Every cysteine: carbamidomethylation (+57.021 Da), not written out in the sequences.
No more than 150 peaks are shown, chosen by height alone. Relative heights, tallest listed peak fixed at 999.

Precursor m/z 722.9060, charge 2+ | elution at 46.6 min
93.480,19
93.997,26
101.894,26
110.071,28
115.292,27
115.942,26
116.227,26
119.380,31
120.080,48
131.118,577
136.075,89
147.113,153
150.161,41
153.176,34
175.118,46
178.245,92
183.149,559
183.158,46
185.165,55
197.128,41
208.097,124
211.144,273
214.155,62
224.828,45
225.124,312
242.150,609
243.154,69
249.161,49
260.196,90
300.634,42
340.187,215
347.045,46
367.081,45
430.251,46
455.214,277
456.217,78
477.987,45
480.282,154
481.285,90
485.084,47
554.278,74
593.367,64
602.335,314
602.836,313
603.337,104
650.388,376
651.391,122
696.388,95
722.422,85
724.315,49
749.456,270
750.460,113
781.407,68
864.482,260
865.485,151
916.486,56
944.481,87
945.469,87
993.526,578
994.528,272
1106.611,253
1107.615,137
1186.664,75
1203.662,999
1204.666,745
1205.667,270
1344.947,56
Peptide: LQPLEDVGLGYIK
Assignment confidence: secure, 99%
Modified residues: none
Molecular formula: C67H109N15O20
Residues the ladder does not order: L1-Q2, G10-Y11
Peak labels: 136.08: Imm-Y, 147.11: y1, 183.15: int. PL-CO, 211.14: int. PL, 214.16: a2, 225.12: b2-NH3, 242.15: b2, 243.15: b2 13C, 260.20: y2, 340.19: int. PLE, 455.21: int. PLED, 456.22: int. PLED 13C, 480.28: y4, 481.29: y4 13C, 554.28: int. PLEDV, 593.37: y5, 602.34: y11++, 602.84: y11++ 13C, 603.34: y11++ 13C2, 650.39: y6, 651.39: y6 13C, 749.46: y7, 750.46: y7 13C, 864.48: y8, 865.49: y8 13C, 993.53: y9, 994.53: y9 13C, 1106.61: y10, 1107.62: y10 13C, 1203.66: y11, 1204.67: y11 13C, 1205.67: y11 13C2

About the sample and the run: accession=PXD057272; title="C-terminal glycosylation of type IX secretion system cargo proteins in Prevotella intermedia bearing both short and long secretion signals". Taxonomy: Prevotella intermedia ATCC 25611 = DSM 20706. Recorded for this sample: strain: ATCC 25611; medium: brain-heart infusion and tryptic soy broth with hemin, vitamin K and cysteine; time: 24 h growth. Proteolysis: trypsin. MS used: Orbitrap Fusion Lumos.